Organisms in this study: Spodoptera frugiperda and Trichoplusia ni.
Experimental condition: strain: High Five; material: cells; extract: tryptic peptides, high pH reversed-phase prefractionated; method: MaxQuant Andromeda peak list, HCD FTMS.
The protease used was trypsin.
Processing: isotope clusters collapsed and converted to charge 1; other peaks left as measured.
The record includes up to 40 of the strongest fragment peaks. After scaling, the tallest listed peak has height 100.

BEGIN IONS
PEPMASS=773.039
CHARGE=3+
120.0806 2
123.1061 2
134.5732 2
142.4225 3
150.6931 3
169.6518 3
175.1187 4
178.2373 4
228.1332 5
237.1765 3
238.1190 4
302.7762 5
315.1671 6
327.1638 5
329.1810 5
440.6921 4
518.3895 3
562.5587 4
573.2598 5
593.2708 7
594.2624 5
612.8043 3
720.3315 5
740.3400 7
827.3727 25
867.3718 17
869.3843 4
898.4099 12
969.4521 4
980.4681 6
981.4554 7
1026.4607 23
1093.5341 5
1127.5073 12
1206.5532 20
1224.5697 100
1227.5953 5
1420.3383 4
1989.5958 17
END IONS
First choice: LAMQEFM[+15.9949]ILPTGAASFSEAMR (0.95)
Mods: oxidation on M7
Molecular formula: C101H161N25O31S3
Matched intensity: 72%
Backbone bonds with an ion: 13 of 20
Precursor neutral mass: 2316.095 Da
Identified fragments:
mz,ion
120.08,imm. F
175.12,y1
327.16,int(PTGA)
573.26,b5
593.27,y5
720.33,b6
740.34,y6
827.37,y7
867.37,b7
898.41,y8
969.45,y9
980.47,b8
1026.46,y10
1093.53,b9
1127.51,y11
1206.55,y12-H2O
1224.57,y12